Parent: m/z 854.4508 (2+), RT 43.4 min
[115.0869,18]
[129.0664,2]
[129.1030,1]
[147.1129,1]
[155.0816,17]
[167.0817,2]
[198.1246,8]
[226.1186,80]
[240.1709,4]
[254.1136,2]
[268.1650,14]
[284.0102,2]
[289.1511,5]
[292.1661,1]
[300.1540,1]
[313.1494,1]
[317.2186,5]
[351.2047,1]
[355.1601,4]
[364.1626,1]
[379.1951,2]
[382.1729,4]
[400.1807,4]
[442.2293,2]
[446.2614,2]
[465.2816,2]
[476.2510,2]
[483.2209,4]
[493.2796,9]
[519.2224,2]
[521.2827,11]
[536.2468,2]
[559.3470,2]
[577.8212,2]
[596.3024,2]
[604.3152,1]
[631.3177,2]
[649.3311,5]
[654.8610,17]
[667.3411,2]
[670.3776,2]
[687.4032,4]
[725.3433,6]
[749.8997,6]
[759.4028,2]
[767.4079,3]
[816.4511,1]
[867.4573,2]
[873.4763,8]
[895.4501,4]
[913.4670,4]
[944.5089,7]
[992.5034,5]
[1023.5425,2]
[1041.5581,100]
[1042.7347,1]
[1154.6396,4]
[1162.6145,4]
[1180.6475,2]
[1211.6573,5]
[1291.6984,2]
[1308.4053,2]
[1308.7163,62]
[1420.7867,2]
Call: SSPQPGLPAGEQLEGLK - 99%
Mods: none
Monoisotopic mass: 1706.8839 Da
Error: +1.8 ppm
Explained intensity: 82%
Backbone bonds with an ion: 12 of 16
Species: Homo sapiens
Neutral mass: 1706.887 Da
Order taken from the database: S1-Q4, G15-L16
Peak labels: int AG (129.0664) | y1-H2O (129.1030) | y1 (147.1129) | int PG (155.0816) | int PQ-CO (198.1246) | int PQ (226.1186) | b3-H2O (254.1136) | int PGL (268.1650) | int LEG (300.1540) | int SPQ (313.1494) | y3 (317.2186) | int PAGE (355.1601) | b4-H2O (382.1729) | b4 (400.1807) | y4 (446.2614) | int PAGEQ (483.2209) | int PQPGL (493.2796) | y10^2+ (521.2827) | b6-H2O (536.2468) | y5 (559.3470) | y11^2+ (577.8212) | int PAGEQL (596.3024) | b7-H2O (649.3311) | y13^2+ (654.8610) | b7 (667.3411) | y6-NH3 (670.3776) | y6 (687.4032) | y7 (816.4511) | y8 (873.4763) | y9 (944.5089) | y10-H2O (1023.5425) | y10 (1041.5581) | y11 (1154.6396) | y12 (1211.6573) | y13-NH3 (1291.6984) | y13 (1308.7163)

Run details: Source organism: Homo sapiens. Tandem mass spectra were obtained by HCD.